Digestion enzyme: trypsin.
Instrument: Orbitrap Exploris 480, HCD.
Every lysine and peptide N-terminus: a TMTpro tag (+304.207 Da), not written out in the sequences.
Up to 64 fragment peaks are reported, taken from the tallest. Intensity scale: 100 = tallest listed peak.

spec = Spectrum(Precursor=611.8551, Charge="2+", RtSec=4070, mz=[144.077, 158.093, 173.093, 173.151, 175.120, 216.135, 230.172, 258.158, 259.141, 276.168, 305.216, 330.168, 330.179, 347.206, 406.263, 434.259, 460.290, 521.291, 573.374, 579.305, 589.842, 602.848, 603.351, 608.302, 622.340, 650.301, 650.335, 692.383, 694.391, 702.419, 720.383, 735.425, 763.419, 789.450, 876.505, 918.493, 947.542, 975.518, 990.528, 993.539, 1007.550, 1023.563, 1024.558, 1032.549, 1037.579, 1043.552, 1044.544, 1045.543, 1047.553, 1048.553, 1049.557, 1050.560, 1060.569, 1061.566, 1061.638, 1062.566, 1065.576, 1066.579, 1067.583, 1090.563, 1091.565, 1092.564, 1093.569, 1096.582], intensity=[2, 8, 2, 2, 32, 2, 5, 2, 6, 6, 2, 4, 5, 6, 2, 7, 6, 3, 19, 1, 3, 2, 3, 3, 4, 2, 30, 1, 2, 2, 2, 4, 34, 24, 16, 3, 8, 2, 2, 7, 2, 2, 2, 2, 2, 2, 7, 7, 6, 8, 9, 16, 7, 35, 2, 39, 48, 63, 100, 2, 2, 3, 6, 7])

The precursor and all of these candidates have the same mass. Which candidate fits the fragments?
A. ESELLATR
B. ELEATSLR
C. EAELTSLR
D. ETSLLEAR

ESELLATR, labeled A. The counts of b and y ions that match are 13 for A, 3 for B, 3 for C and 5 for D.

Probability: 99%
Peaks accounted for: 158.093 (y1-NH3), 175.120 (y1), 258.158 (y2-H2O), 259.141 (y2-NH3), 276.168 (y2), 305.216 (cleaved tag), 330.168 (internal-SEL), 330.179 (y3-NH3), 347.206 (y3), 406.263 (a1), 434.259 (b1), 460.290 (y4), 521.291 (b2), 573.374 (y5), 602.848 (p-H2O^2+), 622.340 (a3), 650.335 (b3), 702.419 (y6), 735.425 (a4), 763.419 (b4), 789.450 (y7), 876.505 (b5), 947.542 (b6)